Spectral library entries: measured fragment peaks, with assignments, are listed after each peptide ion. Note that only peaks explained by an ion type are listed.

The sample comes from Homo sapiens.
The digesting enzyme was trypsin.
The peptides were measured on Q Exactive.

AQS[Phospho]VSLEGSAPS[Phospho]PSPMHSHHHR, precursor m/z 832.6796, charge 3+
519.742/21 = y8++ | 603.277/7 = y10-NH3++ | 611.785/32 = y10++ | 646.299/6 = y11-H3PO4++ | 673.325/10 = y5+ | 694.826/66 = y12-H3PO4++ |
697.349/6 = b7-H3PO4+ | 730.345/8 = y13-H3PO4++ | 743.812/15 = y12++ | 779.336/5 = y13++ | 793.357/5 = y6-NH3+ | 802.369/67 = y15-H3PO4++ |
810.386/10 = y6+ | 851.358/13 = y15++ | 866.892/55 = y16-H3PO4++ | 906.882/8 = b18-H3PO4++ | 966.949/100 = y18-H3PO4++ | 1006.940/10 = y18-H2O++ |
1038.480/28 = y8+ | 1065.470/7 = y19++ | 1222.565/33 = y10+ | 1388.637/18 = y12-H3PO4+
Posterior probability: 0.95